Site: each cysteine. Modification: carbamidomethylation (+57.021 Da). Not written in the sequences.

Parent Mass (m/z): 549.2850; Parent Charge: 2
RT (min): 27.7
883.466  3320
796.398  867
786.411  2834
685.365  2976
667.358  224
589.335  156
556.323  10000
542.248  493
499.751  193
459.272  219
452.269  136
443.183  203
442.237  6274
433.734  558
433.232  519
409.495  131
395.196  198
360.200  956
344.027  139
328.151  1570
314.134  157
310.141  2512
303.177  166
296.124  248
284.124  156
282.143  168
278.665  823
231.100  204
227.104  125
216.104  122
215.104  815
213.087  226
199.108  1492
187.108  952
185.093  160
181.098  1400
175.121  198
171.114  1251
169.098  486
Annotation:
- y_1 +R, 175.121
- y_3 +GA, 303.177
- y_4 +G, 360.200
- y_5 +V, 459.272
- y_6 +P, 556.323
- y_6^2+, 278.665
- y_7 +E, 685.365
- y_8 +T, 786.411
- y_9 +P, 883.466
- y_9^2+, 442.237
- y_10^2+ +D, 499.751
- b_2 +VD, 215.104
- b_5 +PTE, 542.248
- y_7-H2O, 667.358
- y_9-H2O^2+, 433.232
- b_4-H2O, 395.196
- a_2, 187.108
- int(PT-CO), 171.114
- int(PT-H2O), 181.098
- int(DP-CO), 185.093
- int(PT), 199.108
- int(DP), 213.087
- int(EP), 227.104
- int(TE), 231.100
- int(DPT-H2O), 296.124
- int(PTE-H2O), 310.141
- int(DPT), 314.134
- int(PTE), 328.151
- y_9-H2O^2+ iso1, 433.734
Possible identities:
1. VDPTEPVGGAR, probability 0.99
PTMs: none | Elemental formula: C46H76N14O17 | Error: +3.8 ppm | Species: Homo sapiens | Precursor neutral mass: 1096.555 Da | Order not shown by the fragments: G9-A10

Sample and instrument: The material is from Homo sapiens. The fragmentation method was HCD.